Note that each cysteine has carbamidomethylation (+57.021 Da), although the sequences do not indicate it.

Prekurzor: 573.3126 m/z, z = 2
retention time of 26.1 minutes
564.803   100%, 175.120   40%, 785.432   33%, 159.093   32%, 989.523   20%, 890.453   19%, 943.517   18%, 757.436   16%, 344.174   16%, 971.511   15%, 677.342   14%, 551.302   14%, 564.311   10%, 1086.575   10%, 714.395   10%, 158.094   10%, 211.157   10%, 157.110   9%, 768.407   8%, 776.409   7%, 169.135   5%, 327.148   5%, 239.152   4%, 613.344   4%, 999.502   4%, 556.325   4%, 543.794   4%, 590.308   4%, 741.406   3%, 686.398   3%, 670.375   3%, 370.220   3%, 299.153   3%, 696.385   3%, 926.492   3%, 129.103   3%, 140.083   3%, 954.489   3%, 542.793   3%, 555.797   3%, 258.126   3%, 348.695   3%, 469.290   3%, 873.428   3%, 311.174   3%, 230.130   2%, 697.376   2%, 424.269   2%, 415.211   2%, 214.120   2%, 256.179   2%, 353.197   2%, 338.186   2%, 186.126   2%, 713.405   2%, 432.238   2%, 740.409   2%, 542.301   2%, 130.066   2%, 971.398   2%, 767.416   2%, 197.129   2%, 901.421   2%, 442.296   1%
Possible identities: {"RVNVSGTAWR": 0.99}
Mods: none; Chemical formula: C49H80N18O14; Precursor mass error: +0.4 ppm; Backbone bonds with an ion: 9 of 9; Protein match: Rho GTPase-activating protein 190 isoform X1 (LOC113498072, A0A7E5VZJ4); Protein's organism: Trichoplusia ni; Observed mass: 1144.611 Da
Annotated peaks:
564.803   100% <precursor-NH3^2+>, 175.120   40% <y1>, 785.432   33% <b8>, 159.093   32% <imm(W)>, 989.523   20% <y9>, 890.453   19% <y8>, 943.517   18% <a9>, 757.436   16% <a8>, 344.174   16% <y2-NH3>, 971.511   15% <b9>, 677.342   14% <y6>, 551.302   14% <n/a>, 564.311   10% <precursor-H2O^2+>, 1086.575   10% <n/a>, 714.395   10% <b7>, 158.094   10% <y1-NH3>, 211.157   10% <n/a>, 157.110   9% <y1-H2O>, 768.407   8% <b8-NH3>, 776.409   7% <y7>, 169.135   5% <n/a>, 327.148   5% <n/a>, 239.152   4% <b2-NH3>, 613.344   4% <b6>, 999.502   4% <n/a>, 556.325   4% <b5>, 543.794   4% <n/a>, 590.308   4% <y5>, 741.406   3% <n/a>, 686.398   3% <a7>, 670.375   3% <n/a>, 370.220   3% <b3>, 299.153   3% <n/a>, 696.385   3% <b7-H2O>, 926.492   3% <n/a>, 129.103   3% <n/a>, 140.083   3% <n/a>, 954.489   3% <b9-NH3>, 542.793   3% <n/a>, 555.797   3% <n/a>, 258.126   3% <int AW>, 348.695   3% <b7-H2O^2+>, 469.290   3% <b4>, 873.428   3% <y8-NH3>, 311.174   3% <n/a>, 230.130   2% <int AW-CO>, 697.376   2% <n/a>, 424.269   2% <n/a>, 415.211   2% <y3-NH3>, 214.120   2% <int VN>, 256.179   2% <b2>, 353.197   2% <b3-NH3>, 338.186   2% <n/a>, 186.126   2% <int VN-CO>, 713.405   2% <n/a>, 432.238   2% <y3>, 740.409   2% <n/a>, 542.301   2% <n/a>, 130.066   2% <n/a>, 971.398   2% <n/a>, 767.416   2% <b8-H2O>, 197.129   2% <n/a>, 901.421   2% <n/a>, 442.296   1% <n/a>

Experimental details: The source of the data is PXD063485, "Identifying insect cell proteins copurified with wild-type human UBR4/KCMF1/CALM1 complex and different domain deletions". This sample is of Trichoplusia ni origin. Proteins were cut into peptides with trypsin. Setup: Orbitrap Exploris 480, HCD.